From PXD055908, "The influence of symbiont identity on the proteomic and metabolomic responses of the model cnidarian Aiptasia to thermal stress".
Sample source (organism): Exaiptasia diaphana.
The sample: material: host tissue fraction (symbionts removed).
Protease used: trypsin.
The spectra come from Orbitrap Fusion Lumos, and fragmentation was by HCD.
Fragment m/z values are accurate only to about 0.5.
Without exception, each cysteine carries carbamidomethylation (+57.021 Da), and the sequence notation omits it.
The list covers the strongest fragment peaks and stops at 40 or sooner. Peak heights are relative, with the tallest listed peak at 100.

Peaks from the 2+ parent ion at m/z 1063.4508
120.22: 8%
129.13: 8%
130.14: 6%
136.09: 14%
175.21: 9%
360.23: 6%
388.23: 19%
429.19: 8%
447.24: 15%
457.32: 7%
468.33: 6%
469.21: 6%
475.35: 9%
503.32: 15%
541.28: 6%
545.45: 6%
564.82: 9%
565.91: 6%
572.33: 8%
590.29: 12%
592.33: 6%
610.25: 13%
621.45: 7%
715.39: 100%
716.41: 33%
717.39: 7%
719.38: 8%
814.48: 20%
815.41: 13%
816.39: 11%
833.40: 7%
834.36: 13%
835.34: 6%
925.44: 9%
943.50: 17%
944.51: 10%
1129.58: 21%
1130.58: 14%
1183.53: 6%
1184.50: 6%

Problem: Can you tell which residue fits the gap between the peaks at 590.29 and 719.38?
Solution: The two peaks differ by 129.09; this matches glutamate (E), residue mass 129.04.

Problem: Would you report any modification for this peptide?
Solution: Yes, modified as follows: cyclisation to pyroglutamate on the N-terminus.

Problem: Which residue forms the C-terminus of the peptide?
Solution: That is arginine (R).

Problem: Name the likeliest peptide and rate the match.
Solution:
- [-17.0265]-QLYSDEDYWEVPDDNVR 99%

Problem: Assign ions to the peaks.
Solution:
136.09: immonium Y
175.21: y1
360.23: a3
388.23: y3 or b3
447.24: a4
457.32: b4-H2O
475.35: b4
503.32: y4
572.33: b5-H2O
590.29: b5
715.39: y6
716.41: y6 iso1
719.38: b6
814.48: y7
815.41: y7 iso1
834.36: b7
835.34: b7 iso1
925.44: y8-H2O
943.50: y8
944.51: y8 iso1
1129.58: y9
1130.58: y9 iso1
1183.53: b9
1184.50: b9 iso1

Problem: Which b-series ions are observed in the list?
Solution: b4, b5, b6, b7 and b9.